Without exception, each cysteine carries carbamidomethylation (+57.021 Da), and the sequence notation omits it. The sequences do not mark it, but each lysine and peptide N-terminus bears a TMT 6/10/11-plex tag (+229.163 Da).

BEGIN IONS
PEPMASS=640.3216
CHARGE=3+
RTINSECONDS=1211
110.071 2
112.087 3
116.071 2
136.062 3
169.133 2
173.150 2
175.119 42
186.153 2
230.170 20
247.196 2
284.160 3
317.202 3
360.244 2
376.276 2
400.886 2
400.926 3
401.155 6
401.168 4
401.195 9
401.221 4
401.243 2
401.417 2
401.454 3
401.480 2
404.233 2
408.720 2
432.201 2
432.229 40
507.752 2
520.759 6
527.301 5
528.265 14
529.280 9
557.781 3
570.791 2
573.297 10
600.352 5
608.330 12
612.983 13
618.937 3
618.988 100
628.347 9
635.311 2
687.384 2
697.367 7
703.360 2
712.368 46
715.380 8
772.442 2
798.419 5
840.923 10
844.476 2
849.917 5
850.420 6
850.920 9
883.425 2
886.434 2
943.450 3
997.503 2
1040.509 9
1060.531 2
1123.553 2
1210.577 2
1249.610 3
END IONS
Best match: SDPVSM(+15.99)PGSSRPVSDR
Match probability: 99%
Next best: none
Modified residues: oxidation on M6
Chemical formula: C75[13C]4H132N23[15N]O29S
Stretches of unproven order: M6-S9, S10-R11, P12-D15
Fragment matches: immonium R-17 = 112.087, y1 = 175.119, whole tag = 230.170, int PVS = 284.160, b1 = 317.202, a2 = 404.233, y7^2 = 408.720, b2 = 432.229, y10-17^2 = 520.759, b3 = 529.280, y5 = 573.297, a4 = 600.352, parent-64^3 = 618.988, b4 = 628.347, a5 = 687.384, b5-18 = 697.367, y6-17 = 712.368, b5 = 715.380, y7-18 = 798.419, y8-17 = 886.434, y9-17 = 943.450, y10-17 = 1040.509

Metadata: organism=Rattus norvegicus. The digestion used trypsin. Fragmentation was carried out by HCD, with Q Exactive as the instrument.